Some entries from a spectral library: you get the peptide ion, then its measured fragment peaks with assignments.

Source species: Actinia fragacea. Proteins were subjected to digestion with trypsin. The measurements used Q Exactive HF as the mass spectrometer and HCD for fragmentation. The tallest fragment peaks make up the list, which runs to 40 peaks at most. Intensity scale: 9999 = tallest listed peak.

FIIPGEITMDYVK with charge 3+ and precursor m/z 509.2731
m/z=102.055; RelativeIntensity=1011; assignment=imm(E)
m/z=104.053; RelativeIntensity=565; assignment=imm(M)
m/z=120.081; RelativeIntensity=9999; assignment=imm(F)
m/z=129.103; RelativeIntensity=740; assignment=y1-H2O
m/z=130.087; RelativeIntensity=750; assignment=y1-NH3
m/z=136.076; RelativeIntensity=981; assignment=imm(Y)
m/z=147.113; RelativeIntensity=1442; assignment=y1
m/z=155.082; RelativeIntensity=1389; assignment=int. PG
m/z=157.097; RelativeIntensity=676
m/z=166.086; RelativeIntensity=622
m/z=204.135; RelativeIntensity=790
m/z=205.101; RelativeIntensity=712
m/z=233.165; RelativeIntensity=3071; assignment=a2
m/z=246.181; RelativeIntensity=901; assignment=y2
m/z=256.129; RelativeIntensity=569
m/z=261.160; RelativeIntensity=2420; assignment=b2
m/z=267.149; RelativeIntensity=3498
m/z=279.098; RelativeIntensity=613; assignment=int. DY
m/z=279.134; RelativeIntensity=1359
m/z=284.124; RelativeIntensity=3933; assignment=int. PGE
m/z=295.144; RelativeIntensity=1636
m/z=348.123; RelativeIntensity=1299; assignment=int. TMD
m/z=364.165; RelativeIntensity=1556
m/z=369.214; RelativeIntensity=736
m/z=397.208; RelativeIntensity=1476; assignment=int. IPGE
m/z=409.246; RelativeIntensity=980; assignment=y3
m/z=410.138; RelativeIntensity=970; assignment=int. MDY
m/z=431.194; RelativeIntensity=652
m/z=473.283; RelativeIntensity=832
m/z=511.185; RelativeIntensity=652; assignment=int. TMDY
m/z=511.233; RelativeIntensity=1587
m/z=524.272; RelativeIntensity=1534; assignment=y4
m/z=544.277; RelativeIntensity=688
m/z=626.260; RelativeIntensity=2463
m/z=629.365; RelativeIntensity=548; assignment=a6
m/z=655.311; RelativeIntensity=2232; assignment=y5
m/z=657.362; RelativeIntensity=953; assignment=b6
m/z=725.327; RelativeIntensity=2917
m/z=756.358; RelativeIntensity=3230; assignment=y6
m/z=872.397; RelativeIntensity=1063
Conf.: 99%

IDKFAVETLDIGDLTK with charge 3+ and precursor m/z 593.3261
m/z=101.071; RelativeIntensity=1462
m/z=102.055; RelativeIntensity=2117; assignment=imm(E)
m/z=104.053; RelativeIntensity=3405
m/z=104.071; RelativeIntensity=5600
m/z=120.081; RelativeIntensity=4954; assignment=imm(F)
m/z=129.103; RelativeIntensity=5022; assignment=y1-H2O
m/z=136.076; RelativeIntensity=2952
m/z=143.082; RelativeIntensity=1239
m/z=147.113; RelativeIntensity=3343; assignment=y1
m/z=169.098; RelativeIntensity=1404
m/z=173.081; RelativeIntensity=1271
m/z=187.145; RelativeIntensity=2812; assignment=int. TL-CO
m/z=191.085; RelativeIntensity=1198
m/z=197.129; RelativeIntensity=1717; assignment=int. TL-H2O
m/z=201.124; RelativeIntensity=3598; assignment=a2
m/z=210.608; RelativeIntensity=1689
m/z=215.139; RelativeIntensity=2627; assignment=int. TL
m/z=219.080; RelativeIntensity=1308
m/z=228.135; RelativeIntensity=1518
m/z=229.119; RelativeIntensity=3266; assignment=b2
m/z=244.093; RelativeIntensity=1320
m/z=248.160; RelativeIntensity=1998; assignment=y2
m/z=286.140; RelativeIntensity=1325; assignment=int. DIG
m/z=330.166; RelativeIntensity=1262; assignment=int. VET
m/z=355.068; RelativeIntensity=2079
m/z=361.245; RelativeIntensity=2177; assignment=y3
m/z=533.293; RelativeIntensity=6059; assignment=y5
m/z=555.306; RelativeIntensity=1300
m/z=575.318; RelativeIntensity=1672; assignment=b5
m/z=576.267; RelativeIntensity=2396
m/z=646.377; RelativeIntensity=3899; assignment=y6
m/z=674.385; RelativeIntensity=1497; assignment=b6
m/z=761.403; RelativeIntensity=9999; assignment=y7
m/z=765.376; RelativeIntensity=1414
m/z=786.396; RelativeIntensity=1810; assignment=b7-NH3
m/z=874.485; RelativeIntensity=2047; assignment=y8
m/z=886.468; RelativeIntensity=1827; assignment=b8-H2O
m/z=904.473; RelativeIntensity=1523; assignment=b8
m/z=975.536; RelativeIntensity=1797; assignment=y9
m/z=1109.614; RelativeIntensity=3343
Conf.: 99%

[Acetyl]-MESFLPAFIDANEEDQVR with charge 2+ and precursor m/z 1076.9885
m/z=120.080; RelativeIntensity=424; assignment=imm(F)
m/z=141.102; RelativeIntensity=266; assignment=int. PA-CO
m/z=167.074; RelativeIntensity=484
m/z=167.185; RelativeIntensity=238
m/z=169.096; RelativeIntensity=640; assignment=int. PA
m/z=174.057; RelativeIntensity=543; assignment=b1
m/z=175.118; RelativeIntensity=275; assignment=y1
m/z=199.070; RelativeIntensity=810
m/z=303.099; RelativeIntensity=940; assignment=b2
m/z=303.776; RelativeIntensity=232
m/z=316.163; RelativeIntensity=767; assignment=int. PAF
m/z=346.138; RelativeIntensity=303
m/z=372.120; RelativeIntensity=6254; assignment=b3-H2O
m/z=390.131; RelativeIntensity=1811; assignment=b3
m/z=401.252; RelativeIntensity=232
m/z=402.243; RelativeIntensity=742; assignment=y3
m/z=429.246; RelativeIntensity=256; assignment=int. FLPA
m/z=491.191; RelativeIntensity=421
m/z=509.203; RelativeIntensity=274; assignment=a4
m/z=517.269; RelativeIntensity=354; assignment=y4
m/z=519.188; RelativeIntensity=4511; assignment=b4-H2O
m/z=519.232; RelativeIntensity=201
m/z=537.197; RelativeIntensity=1282; assignment=b4
m/z=544.272; RelativeIntensity=281; assignment=int. PAFID
m/z=646.310; RelativeIntensity=401; assignment=y5
m/z=650.281; RelativeIntensity=483; assignment=b5
m/z=719.097; RelativeIntensity=244
m/z=752.351; RelativeIntensity=951; assignment=y13++
m/z=775.355; RelativeIntensity=243; assignment=y6
m/z=808.892; RelativeIntensity=177; assignment=y14++
m/z=889.396; RelativeIntensity=603; assignment=y7
m/z=960.432; RelativeIntensity=1705; assignment=y8
m/z=1188.545; RelativeIntensity=1280; assignment=y10
m/z=1335.609; RelativeIntensity=1169; assignment=y11
m/z=1406.644; RelativeIntensity=480; assignment=y12
m/z=1485.680; RelativeIntensity=230; assignment=y13-H2O
m/z=1486.672; RelativeIntensity=294; assignment=y13-NH3
m/z=1503.700; RelativeIntensity=9999; assignment=y13
m/z=1503.931; RelativeIntensity=211
m/z=1616.786; RelativeIntensity=842; assignment=y14
Conf.: 99%